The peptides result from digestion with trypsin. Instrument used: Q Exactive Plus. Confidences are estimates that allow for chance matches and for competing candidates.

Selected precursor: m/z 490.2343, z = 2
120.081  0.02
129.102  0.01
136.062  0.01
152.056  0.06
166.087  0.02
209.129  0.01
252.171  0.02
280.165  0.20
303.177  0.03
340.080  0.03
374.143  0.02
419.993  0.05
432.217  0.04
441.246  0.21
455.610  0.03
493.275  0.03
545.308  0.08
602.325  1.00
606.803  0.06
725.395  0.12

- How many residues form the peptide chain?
  9 amino acid residues.

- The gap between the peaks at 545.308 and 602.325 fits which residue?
  Spacing 57.017 -> glycine (G), residue mass 57.021.

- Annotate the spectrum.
  - y_3 +AGR, 303.177
- y_4 +E, 432.217
- y_5 +L, 545.308
- y_6 +G, 602.325
- b_3-98, 280.165
- prec-98^2, 441.246

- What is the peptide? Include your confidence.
  S(ph)PLGLEAGR
Est. probability: 99%

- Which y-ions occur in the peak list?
  y3, y4, y5 and y6.

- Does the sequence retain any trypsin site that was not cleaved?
  There are none.

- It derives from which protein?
  Ubiquitin carboxyl-terminal hydrolase BAP1 (Bap1, Q99PU7), residues 292 to 300.